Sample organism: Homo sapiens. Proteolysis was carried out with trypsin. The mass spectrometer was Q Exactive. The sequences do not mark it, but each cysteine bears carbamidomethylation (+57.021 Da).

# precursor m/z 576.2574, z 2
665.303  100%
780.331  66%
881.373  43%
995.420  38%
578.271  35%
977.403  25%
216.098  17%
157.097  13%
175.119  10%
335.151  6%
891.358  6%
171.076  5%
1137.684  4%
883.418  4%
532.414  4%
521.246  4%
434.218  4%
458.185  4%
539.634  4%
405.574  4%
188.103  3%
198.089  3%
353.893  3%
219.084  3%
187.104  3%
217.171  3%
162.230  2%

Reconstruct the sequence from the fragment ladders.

The precursor's neutral mass is 1150.500 Da, given m/z 576.2574 and charge 2+.

The y series is read from the C-terminus and starts from water plus a proton (19.018):
y1 175.119: +156.101 = R
y2 335.151: +160.032 = C(+57.02)
y3 434.218: +99.067 = V
y4 521.246: +87.028 = S
y5 578.271: +57.025 = G
y6 665.303: +87.032 = S
y7 780.331: +115.028 = D
y8 881.373: +101.042 = T
y9 995.420: +114.047 = N
From the final y ion to the whole peptide (MH+): 156.09 = tentatively R, or G + V, order unknown

b series, read from the N-terminus, beginning at a proton (1.007):
b(n) 157.097: +156.090 = tentatively R, or G + V, order unknown
b(n) 977.403: +820.306 = a gap that this step does not resolve
Gap between the last b ion and the whole peptide (MH+, less water): 156.09 = R

Reading, N- to C-terminus: <156.090>NTDSGSVCR (unresolved stretches are given as masses).

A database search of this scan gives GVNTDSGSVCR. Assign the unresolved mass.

156.090 Da is GV, whose residues add up to 156.090.
Peptide mass: 1150.504 Da (calculated).

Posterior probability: 99%
Peak assignments: {"175.12": "y1", "335.15": "y2", "434.22": "y3", "521.25": "y4", "578.27": "y5", "665.30": "y6", "780.33": "y7", "881.37": "y8", "995.42": "y9", "157.10": "b2", "977.40": "b10", "188.10": "int NT-CO", "198.09": "int NT-H2O", "216.10": "int NT"}